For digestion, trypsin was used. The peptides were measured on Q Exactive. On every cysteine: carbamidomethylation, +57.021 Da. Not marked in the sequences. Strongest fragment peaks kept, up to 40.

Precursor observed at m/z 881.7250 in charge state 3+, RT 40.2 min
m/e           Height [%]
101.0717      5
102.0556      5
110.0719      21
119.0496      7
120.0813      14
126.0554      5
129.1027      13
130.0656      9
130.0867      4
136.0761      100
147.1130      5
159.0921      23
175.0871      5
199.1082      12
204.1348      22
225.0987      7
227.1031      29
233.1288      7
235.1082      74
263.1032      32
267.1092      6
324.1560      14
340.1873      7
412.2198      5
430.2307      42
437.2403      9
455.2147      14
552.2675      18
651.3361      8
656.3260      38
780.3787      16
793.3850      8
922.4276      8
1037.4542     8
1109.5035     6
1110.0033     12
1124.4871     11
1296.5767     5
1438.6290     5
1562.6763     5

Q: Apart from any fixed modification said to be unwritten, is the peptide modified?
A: Yes. Modification(s): deamidation on N14.

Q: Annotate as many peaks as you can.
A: Q immonium (101.07); E immonium (102.06); H immonium (110.07); F immonium (120.08); y1-H2O (129.10); y1-NH3 (130.09); Y immonium (136.08); y1 (147.11); W immonium (159.09); int(PE-CO) (199.11); y2 (204.13); int(PE) (227.10); a2 (235.11); b2 (263.10); int(EH) (267.11); int(PPE) (324.16); int(PEI) (340.19); y4-H2O (412.22); y4 (430.23); int(PPEI) (437.24); int(PEID) (455.21); int(PPEID) (552.27); int(PPEIDV) (651.34); y6 (656.33); y7 (793.39); y8 (922.43); y9 (1037.45); y19(2+) (1109.50); y19(2+) iso1 (1110.00); y10 (1124.49); y12 (1438.63)

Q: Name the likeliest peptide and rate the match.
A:
* DFYPPEIDVEWQSN(+0.98)EHPEPEGK - high, 99%

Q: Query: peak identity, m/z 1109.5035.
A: That's y19(2+) at m/z 1109.5035, in other words the last 19 residues (PPEIDVEWQSNEHPEPEGK), charge 2+.

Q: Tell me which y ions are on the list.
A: y1, y2, y4, y6, y7, y8, y9, y10, y12 and y19.

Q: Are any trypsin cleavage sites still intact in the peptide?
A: None.